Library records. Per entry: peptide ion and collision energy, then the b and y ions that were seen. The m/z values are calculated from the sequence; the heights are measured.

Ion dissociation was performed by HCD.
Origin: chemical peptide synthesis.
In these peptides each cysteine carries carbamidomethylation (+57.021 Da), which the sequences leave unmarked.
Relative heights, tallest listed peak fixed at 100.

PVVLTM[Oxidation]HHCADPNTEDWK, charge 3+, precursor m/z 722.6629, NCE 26
147.113 8 y1
197.128 67 b2
296.197 29 b3
333.192 41 y2
546.260 8 b9(2+)
581.778 6 b10(2+)
639.292 45 b11(2+)
686.783 10 y11(2+)
879.354 25 y14(2+)
889.405 52 y7
917.398 58 b16(2+)
935.896 38 y15(2+)
985.430 100 y16(2+)
1034.964 22 y17(2+)

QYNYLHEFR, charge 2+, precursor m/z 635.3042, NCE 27
175.119 13 y1
292.129 20 b2
294.648 5 y4(2+)
322.187 49 y2
351.190 5 y5(2+)
406.172 12 b3
432.722 10 y6(2+)
451.230 38 y3
489.743 20 y7(2+)
569.235 6 b4
571.275 23 y8(2+)
588.289 100 y4
682.320 3 b5
701.373 55 y5
819.378 3 b6
864.436 29 y6
948.421 5 b7
978.479 64 y7
1095.489 2 b8
1141.542 8 y8

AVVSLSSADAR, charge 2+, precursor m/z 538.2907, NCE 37
171.113 75 b2
175.119 14 y1
246.156 100 y2
270.181 10 b3
357.213 5 b4
361.183 5 y3
432.220 5 y4
519.252 19 y5
606.284 78 y6
719.368 36 y7
806.400 100 y8
905.469 50 y9
1004.537 1 y10

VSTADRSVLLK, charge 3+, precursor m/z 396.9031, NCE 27
147.113 15 y1
187.108 6 b2
260.197 8 y2
315.664 1 b6(2+)
358.245 2 y6(2+)
359.180 1 b7(2+)
373.281 2 y3
415.758 1 y7(2+)
451.277 7 y8(2+)
472.349 1 y4
501.801 40 y9(2+)
521.798 1 b10(2+)
545.317 100 y10(2+)
559.381 1 y5
630.321 2 b6
715.482 1 y6
717.353 5 b7
816.421 1 b8
901.547 2 y8
929.505 1 b9

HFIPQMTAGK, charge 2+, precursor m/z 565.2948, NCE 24
147.113 5 y1
204.134 12 y2
275.171 7 y3
285.135 79 b2
366.689 2 y7(2+)
376.219 7 y4
398.219 56 b3
428.213 3 b7(2+)
507.260 4 y5
623.330 2 b5
732.371 100 y7
754.370 4 b6
845.455 76 y8
855.418 4 b7
926.455 9 b8
983.477 6 b9
992.523 53 y9

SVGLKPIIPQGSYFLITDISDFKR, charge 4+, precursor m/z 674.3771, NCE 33
175.119 24 y1
187.108 8 b2
244.129 6 b3
357.213 8 b4
383.216 12 y6(2+)
450.282 16 y3
491.254 21 y8(2+)
547.796 15 y9(2+)
565.309 11 y4
604.338 12 y10(2+)
629.660 8 y16(3+)
652.341 39 y5
677.872 12 y11(2+)
695.445 14 b7
744.417 7 b14(2+)
765.425 23 y6
808.529 29 b8
831.430 16 y14(2+)
880.452 37 y7
943.986 32 y16(2+)
981.500 100 y8
1094.584 42 y9
1207.668 17 y10

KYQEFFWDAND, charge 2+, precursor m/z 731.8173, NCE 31
134.045 10 y1
248.088 71 y2
292.166 12 b2
549.267 23 b4
696.335 49 b5
843.404 100 b6
1029.483 23 b7
1144.510 69 b8
1215.547 27 b9

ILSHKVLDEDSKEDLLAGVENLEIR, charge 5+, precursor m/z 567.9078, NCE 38
175.119 59 y1
227.175 27 b2
288.203 100 y2
417.246 93 y3
530.330 37 y4
537.274 10 b14(3+)
574.968 7 b15(3+)
579.361 10 b5
644.373 60 y5
655.349 9 b18(3+)
678.430 13 b6
773.415 28 y6
791.514 8 b7
805.407 26 b14(2+)
861.949 18 b15(2+)
906.541 14 b8
982.520 14 b18(2+)

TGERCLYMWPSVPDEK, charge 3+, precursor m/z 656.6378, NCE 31
147.113 11 y1
159.076 4 b2
276.155 18 y2
386.198 19 y7(2+)
488.235 79 y4
587.304 13 y5
599.263 11 b9(2+)
674.336 17 y6
717.335 9 b6
771.388 100 y7
880.398 34 b7
957.468 15 y8
1011.439 74 b8
1088.508 3 y9
1197.518 19 b9

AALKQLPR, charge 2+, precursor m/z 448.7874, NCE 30
143.081 14 b2
175.119 13 y1
256.166 4 b3
272.172 17 y2
321.208 32 y5(2+)
377.750 30 y6(2+)
385.256 25 y3
413.269 20 y7(2+)
513.314 100 y4
625.403 5 b6
641.409 63 y5
754.493 28 y6
825.531 2 y7

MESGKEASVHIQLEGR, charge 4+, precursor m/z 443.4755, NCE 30
175.119 11 y1
232.140 40 y2
261.090 23 b2
301.666 1 y5(2+)
358.208 6 y6(2+)
361.183 30 y3
426.738 55 y7(2+)
456.253 14 y12(3+)
474.267 57 y4
475.260 31 y13(3+)
476.272 13 y8(2+)
504.271 86 y14(3+)
519.788 30 y9(2+)
528.743 5 b10(2+)
547.285 42 y15(3+)
555.307 50 y10(2+)
602.326 100 y5
619.828 57 y11(2+)
683.875 5 y12(2+)
712.386 13 y13(2+)
715.410 80 y6
770.377 11 b14(2+)
852.469 23 y7
919.419 2 b9
951.537 2 y8

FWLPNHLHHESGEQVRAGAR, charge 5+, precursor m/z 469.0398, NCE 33
175.119 22 y1
265.662 1 y5(2+)
303.178 5 y3
315.196 2 y6(2+)
334.155 25 b2
374.215 12 y4
379.225 16 y7(2+)
432.885 58 y12(3+)
443.746 2 y8(2+)
472.257 14 y9(2+)
478.571 22 y13(3+)
515.773 89 y10(2+)
516.266 57 y14(3+)
561.952 40 y15(3+)
580.294 89 y11(2+)
599.967 31 y16(3+)
632.318 77 y17(3+)
648.824 93 y12(2+)
670.012 4 y18(3+)
699.839 2 b11(2+)
717.353 100 y13(2+)
773.895 33 y14(2+)
842.425 8 y15(2+)
899.446 4 y16(2+)
1030.539 2 y10

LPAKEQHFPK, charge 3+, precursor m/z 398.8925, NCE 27
147.113 5 y1
211.144 4 b2
244.166 24 y2
391.234 6 y3
457.248 11 y7(2+)
476.256 2 b8(2+)
492.767 26 y8(2+)
541.293 100 y9(2+)
785.394 7 y6
913.489 4 y7
984.526 3 y8

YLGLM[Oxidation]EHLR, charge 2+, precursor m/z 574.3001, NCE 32
175.119 15 y1
277.155 23 b2
288.203 10 y2
334.176 22 b3
351.174 9 y5(2+)
407.716 9 y6(2+)
425.262 14 y3
436.226 41 y7(2+)
447.260 1 b4
492.768 28 y8(2+)
554.305 18 y4
701.340 24 y5
814.424 8 y6
860.397 1 b7
871.445 100 y7
984.530 12 y8